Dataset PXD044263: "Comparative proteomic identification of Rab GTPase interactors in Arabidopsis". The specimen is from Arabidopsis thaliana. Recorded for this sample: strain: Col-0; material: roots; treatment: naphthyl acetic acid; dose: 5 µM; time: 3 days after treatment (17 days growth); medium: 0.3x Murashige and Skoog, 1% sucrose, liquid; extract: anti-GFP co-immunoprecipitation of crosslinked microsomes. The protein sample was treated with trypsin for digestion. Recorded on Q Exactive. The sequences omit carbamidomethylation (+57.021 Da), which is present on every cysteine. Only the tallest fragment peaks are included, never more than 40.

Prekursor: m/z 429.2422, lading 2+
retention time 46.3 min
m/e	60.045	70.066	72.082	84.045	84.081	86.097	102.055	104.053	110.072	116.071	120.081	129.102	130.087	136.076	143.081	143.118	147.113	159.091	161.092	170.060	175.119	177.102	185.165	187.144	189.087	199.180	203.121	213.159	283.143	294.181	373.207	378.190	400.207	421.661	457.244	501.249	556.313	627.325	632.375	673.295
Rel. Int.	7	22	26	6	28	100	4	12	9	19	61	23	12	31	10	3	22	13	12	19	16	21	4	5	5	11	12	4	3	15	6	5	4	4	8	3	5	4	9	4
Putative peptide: STIVYFK 0.98
Molecular formula: C42H64N8O11
Theoretical neutral mass: 856.4695 Da
Precursor error: +0.5 ppm
Explained intensity: 62%
Bond coverage: 5 of 6
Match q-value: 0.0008
Stretches of unproven order: S1-T2
Identified fragments: [(60.045, "a1"), (72.082, "imm(V)"), (84.081, "imm(K-NH3)"), (86.097, "imm(L/I)"), (120.081, "imm(F)"), (129.102, "y1-H2O"), (130.087, "y1-NH3"), (136.076, "imm(Y)"), (147.113, "y1"), (161.092, "a2"), (185.165, "int(IV-CO)"), (189.087, "b2"), (213.159, "int(IV)"), (294.181, "y2"), (457.244, "y3"), (556.313, "y4")]